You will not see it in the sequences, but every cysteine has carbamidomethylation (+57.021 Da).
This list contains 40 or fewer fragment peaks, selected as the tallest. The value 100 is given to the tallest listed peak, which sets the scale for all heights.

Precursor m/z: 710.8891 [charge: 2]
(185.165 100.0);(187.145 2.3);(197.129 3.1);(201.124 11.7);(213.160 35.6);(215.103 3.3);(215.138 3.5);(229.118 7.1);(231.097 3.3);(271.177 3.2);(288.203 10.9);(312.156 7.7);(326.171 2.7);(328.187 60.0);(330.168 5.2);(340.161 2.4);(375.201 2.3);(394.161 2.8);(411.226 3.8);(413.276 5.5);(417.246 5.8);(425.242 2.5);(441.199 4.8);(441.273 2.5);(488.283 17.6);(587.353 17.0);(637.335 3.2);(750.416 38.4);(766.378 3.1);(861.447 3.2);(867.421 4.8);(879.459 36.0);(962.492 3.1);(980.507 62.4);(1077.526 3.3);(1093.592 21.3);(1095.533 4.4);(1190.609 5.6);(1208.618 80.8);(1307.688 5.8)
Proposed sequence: LVDLTEYVAERL
Confidence in the match: 50%
Also possible: LVDLTEYVAERI - 50%
Peak identities (top candidate): 185.17 a2; 187.15 internal LT-CO; 197.13 internal LT-H2O; 201.12 internal DL-CO; 213.16 b2; 215.10 internal VD; 215.14 internal LT; 229.12 internal DL; 231.10 internal TE; 271.18 y2-NH3; 288.20 y2; 312.16 internal DLT-H2O; 328.19 b3; 330.17 internal DLT; 394.16 internal TEY; 413.28 a4; 417.25 y3; 441.27 b4; 488.28 y4; 587.35 y5; 750.42 y6; 861.45 y7-H2O; 879.46 y7; 962.49 y8-H2O; 980.51 y8; 1093.59 y9; 1190.61 y10-H2O; 1208.62 y10; 1307.69 y11

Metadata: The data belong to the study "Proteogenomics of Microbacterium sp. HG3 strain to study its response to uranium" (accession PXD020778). Species: Microbacterium sp. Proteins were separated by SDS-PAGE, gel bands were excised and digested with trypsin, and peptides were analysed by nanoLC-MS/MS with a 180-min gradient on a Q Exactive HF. The sample: strain: HG3. Digestion enzyme: trypsin. The data come from Q Exactive HF.